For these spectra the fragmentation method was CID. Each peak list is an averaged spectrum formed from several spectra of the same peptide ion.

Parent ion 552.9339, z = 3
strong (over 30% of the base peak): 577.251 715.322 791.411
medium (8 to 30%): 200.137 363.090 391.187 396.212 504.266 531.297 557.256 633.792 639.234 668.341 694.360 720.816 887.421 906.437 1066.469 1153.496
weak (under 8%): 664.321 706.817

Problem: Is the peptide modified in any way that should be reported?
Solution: Yes, the peptide carries carbamidomethylation on C6.

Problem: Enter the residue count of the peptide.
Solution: It contains 13 residues.

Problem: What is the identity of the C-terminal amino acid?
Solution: That is lysine (K).

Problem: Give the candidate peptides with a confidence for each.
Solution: NLYLSC[Carbamidomethyl]DPYMRPK (very high)

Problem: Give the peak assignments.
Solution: y4 = 531.297, y5 = 694.360, y6 = 791.411, y6^2 = 396.212, y7 = 906.437, y8 = 1066.469, y9 = 1153.496, y9^2 = 577.251, y10^2 = 633.792, y11^2 = 715.322, b3 = 391.187, y11-NH3^2 = 706.817, a2 = 200.137, internal SC[Carbamidomethyl]D = 363.090

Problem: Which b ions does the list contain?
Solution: b3.